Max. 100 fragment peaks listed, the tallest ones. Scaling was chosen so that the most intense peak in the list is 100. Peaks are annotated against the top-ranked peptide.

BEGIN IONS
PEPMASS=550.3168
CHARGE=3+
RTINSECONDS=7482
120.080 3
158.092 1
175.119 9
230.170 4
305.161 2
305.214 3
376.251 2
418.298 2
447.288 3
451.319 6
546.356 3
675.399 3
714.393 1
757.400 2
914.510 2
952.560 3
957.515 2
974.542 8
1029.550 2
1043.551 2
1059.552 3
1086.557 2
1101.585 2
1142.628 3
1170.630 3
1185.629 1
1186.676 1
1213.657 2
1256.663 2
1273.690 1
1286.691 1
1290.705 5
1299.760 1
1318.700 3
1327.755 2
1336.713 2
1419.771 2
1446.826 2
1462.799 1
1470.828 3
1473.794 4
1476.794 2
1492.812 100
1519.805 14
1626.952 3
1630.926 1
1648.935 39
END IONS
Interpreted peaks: y1 +R at 175.119, y8 at 952.560, y11 +AVE[+21.9819] at 1273.690, b1 +[+304.2071]-A at 376.251, b2 +A at 447.288, b3 +V at 546.356, b8 at 1101.585, b10 +IL at 1327.755, y1-NH3 at 158.092, y2-NH3 at 305.161, y9-NH3 at 1086.557, y10-NH3 at 1185.629, y11-NH3 at 1256.663, a10 at 1299.760, p at 1648.935, immonium F at 120.080, cleaved tag at 305.214
Leading candidate: [+304.2071]-AAVESLGFILFR with a sodium ion in place of a proton (+21.982 Da) (unlocalised)
Posterior probability: 40%

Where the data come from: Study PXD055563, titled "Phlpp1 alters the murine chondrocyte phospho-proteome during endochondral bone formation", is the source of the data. The analysed material came from Mus musculus. Conditions of this sample: material: chondrocytes; extract: total protein (unenriched); fraction: 10. Protease for the digest: trypsin. Instrument: Orbitrap Fusion Lumos.